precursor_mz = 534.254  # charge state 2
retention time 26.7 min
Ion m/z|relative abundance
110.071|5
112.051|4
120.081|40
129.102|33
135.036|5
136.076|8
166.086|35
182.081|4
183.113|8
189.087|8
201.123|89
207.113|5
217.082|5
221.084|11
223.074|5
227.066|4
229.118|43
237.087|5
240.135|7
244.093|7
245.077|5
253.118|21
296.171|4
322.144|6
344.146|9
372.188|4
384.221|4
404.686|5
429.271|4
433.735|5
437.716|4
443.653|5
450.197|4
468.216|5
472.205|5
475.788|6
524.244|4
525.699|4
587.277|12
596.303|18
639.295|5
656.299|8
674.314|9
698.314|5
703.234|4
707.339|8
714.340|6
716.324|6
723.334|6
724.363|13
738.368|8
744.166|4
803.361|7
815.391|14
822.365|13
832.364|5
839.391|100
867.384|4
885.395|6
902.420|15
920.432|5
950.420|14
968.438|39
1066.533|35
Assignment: VEDQKNTSF 0.99
Theoretical neutral mass: 1066.4931 Da
Bond coverage: 7 of 8
Observed mass: 1066.493 Da
Stretches of unproven order: K5-N6
Assignments: 166.09 [y1] | 253.12 [y2] | 596.30 [y5] | 724.36 [y6] | 839.39 [y7] | 968.44 [y8] | 229.12 [b2] | 344.15 [b3] | 472.21 [b4] | 714.34 [b6] | 815.39 [b7] | 902.42 [b8] | 450.20 [y4-H2O] | 707.34 [y6-NH3] | 822.37 [y7-NH3] | 950.42 [y8-H2O] | 885.40 [b8-NH3] | 201.12 [a2] | 189.09 [int TS] | 217.08 [int ED-CO] | 227.07 [int ED-H2O] | 244.09 [int DQ] | 245.08 [int ED] | 372.19 [int DQK] | 120.08 [imm(F)]

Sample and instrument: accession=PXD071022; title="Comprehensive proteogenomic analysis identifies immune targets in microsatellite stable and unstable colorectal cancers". Sample species: Homo sapiens. Sample conditions: material: primary tumor tissue (large intestine); clinical group: colorectal adenocarcinoma; extract: HLA class I peptides (W6/32 immunoprecipitation). Digestion protocol: none (no protease). Measured on Orbitrap Ascend.